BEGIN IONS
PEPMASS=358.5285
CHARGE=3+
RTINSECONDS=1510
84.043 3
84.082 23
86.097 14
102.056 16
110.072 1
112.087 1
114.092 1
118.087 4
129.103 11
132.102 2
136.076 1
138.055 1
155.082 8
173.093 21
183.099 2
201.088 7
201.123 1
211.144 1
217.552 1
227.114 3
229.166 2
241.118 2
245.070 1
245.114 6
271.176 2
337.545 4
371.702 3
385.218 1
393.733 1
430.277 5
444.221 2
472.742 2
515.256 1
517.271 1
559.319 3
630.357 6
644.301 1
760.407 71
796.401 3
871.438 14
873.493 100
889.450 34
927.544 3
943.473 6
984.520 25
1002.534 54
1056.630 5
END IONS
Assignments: 132.10 y1+; 430.28 y4+; 559.32 y5+; 630.36 y6+; 393.73 y7++; 873.49 y8+; 1002.53 y9+; 201.09 b2+; 444.22 b4+; 515.26 b5+; 644.30 b6+; 114.09 y1-H2O+; 271.18 y2-NH3+; 385.22 y7-NH3++; 984.52 y9-H2O+; 173.09 a2+; 84.04 imm. E-H2O; 86.10 imm. L/I; 102.06 imm. E; 112.09 imm. R-NH3
First choice: AESRAEAARI (high, 99%)
PTMs: none
Chemical formula: C43H76N16O16
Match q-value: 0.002
From protein: Major vault protein (MVP, Q14764)
Taxon: Homo sapiens
Observed mass: 1072.564 Da

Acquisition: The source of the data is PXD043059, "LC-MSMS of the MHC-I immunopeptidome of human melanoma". Derived from Homo sapiens. Conditions of this sample: extract: MHC class I immunoprecipitated peptides. No enzymatic digestion preceded the measurement of these peptides. Acquisition instrument: orbitrap.